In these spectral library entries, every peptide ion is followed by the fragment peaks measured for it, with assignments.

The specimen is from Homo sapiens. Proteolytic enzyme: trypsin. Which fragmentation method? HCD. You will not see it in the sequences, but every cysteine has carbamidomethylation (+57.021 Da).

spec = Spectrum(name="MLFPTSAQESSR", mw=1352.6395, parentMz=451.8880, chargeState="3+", ions=[(120.0810,24.9,"immonium F"),(129.1025,5.6),(131.0819,6.4,"SA-CO internal"),(136.0757,7.9),(158.0926,7.7,"y1-NH3"),(159.0661,4.3),(159.0765,4.8,"SA internal"),(171.1129,11.7,"PT-CO internal"),(172.1158,16.2),(175.1191,22.5,"y1"),(181.0971,9.4,"PT-H2O internal"),(199.1082,10.5,"PT internal"),(200.1028,7.8,"AQ internal"),(204.1348,13.3),(217.1369,73.8,"a2"),(241.0835,6.8),(245.1314,50.3,"b2"),(250.1186,15.3),(257.6564,7.2),(262.1512,14.0,"y2"),(268.1297,18.2,"PTS-H2O internal"),(272.6512,4.0),(283.1474,4.0),(286.1388,5.1,"PTS internal"),(286.6767,8.5),(294.6410,24.6,"y5-H2O++"),(314.1515,5.1),(317.2183,10.2),(321.1598,14.1),(328.1660,9.6,"FPT-H2O internal"),(332.1573,6.0,"y3-NH3"),(339.1671,5.7,"y6++"),(346.1767,5.4,"FPT internal"),(349.1830,69.3,"y3"),(357.1761,3.9,"PTSA internal"),(374.2057,4.5),(392.2002,23.3,"b3"),(397.1866,6.3),(415.1971,7.3),(429.2172,9.7),(460.2151,14.0,"y4-H2O"),(478.2260,100.0,"y4"),(480.2868,4.5),(481.7307,14.9,"y9++"),(542.3007,7.0),(551.3203,11.4),(571.2490,6.4),(572.2932,4.4,"b5-H2O"),(588.2757,9.3,"y5-H2O"),(589.2582,55.2,"y5-NH3"),(606.2846,66.8,"y5"),(613.3365,7.1),(641.3134,7.8),(642.2881,9.0),(659.3229,13.1,"b6-H2O"),(660.3120,8.5),(677.3240,24.3,"parent++"),(680.3621,10.2),(746.3493,5.1,"y7-H2O"),(747.3284,8.5,"y7-NH3"),(751.3937,6.3),(764.3533,29.8,"y7"),(865.4000,23.3,"y8"),(962.4504,6.6,"y9")])
Estimated probability: 99%

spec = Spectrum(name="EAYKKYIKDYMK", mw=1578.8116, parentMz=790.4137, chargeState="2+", ions=[(70.0657,15.9),(72.0814,20.8),(84.0452,4.4,"immonium E-H2O"),(84.0814,28.2,"immonium K-NH3"),(86.0970,37.3,"immonium L/I"),(87.0560,3.9),(90.0952,8.7),(102.0556,8.3,"a1"),(110.0716,10.4),(115.0869,3.7),(120.0811,3.8),(129.1024,100.0,"y1-H2O"),(130.0864,15.1,"y1-NH3"),(133.1276,8.9),(136.0758,47.1,"immonium Y"),(137.1165,19.4),(147.1127,26.4,"y1"),(155.1274,4.1),(159.1130,4.2),(173.0927,3.9,"a2"),(175.1198,6.5),(181.1394,3.9),(183.0766,3.8,"b2-H2O"),(185.1277,15.8),(187.1079,7.2),(201.0870,20.2,"b2"),(251.1512,4.4),(257.1982,7.4,"KK internal"),(278.1524,16.0,"y2"),(292.1655,24.0,"YK internal"),(298.2117,9.0),(364.1517,8.1,"b3"),(385.2439,7.8),(441.2179,22.5,"y3"),(472.1664,4.2),(517.8483,9.8),(556.2422,11.8,"y4"),(602.3297,4.1,"b5-H2O"),(608.8377,13.5,"y9++"),(609.3470,6.8),(620.3454,6.7,"b5"),(644.8471,25.6),(648.3582,7.3),(650.8655,25.8),(654.8530,7.0),(679.3632,8.0),(684.3345,11.3,"y5"),(690.3716,14.3,"y10++"),(708.3521,4.0,"b11-H2O++"),(717.3566,24.7,"b11++"),(722.5361,6.8),(725.4484,4.0),(725.8999,8.7,"y11++"),(726.3573,11.1),(740.8220,5.6),(760.2807,3.7),(772.4554,10.6),(772.9116,4.1),(773.7798,3.6),(781.4114,59.0,"parent-H2O++"),(783.4034,3.7,"b6"),(797.4261,7.1,"y6"),(960.4927,8.0,"y7"),(1088.5861,3.9,"y8")])
Estimated probability: 99%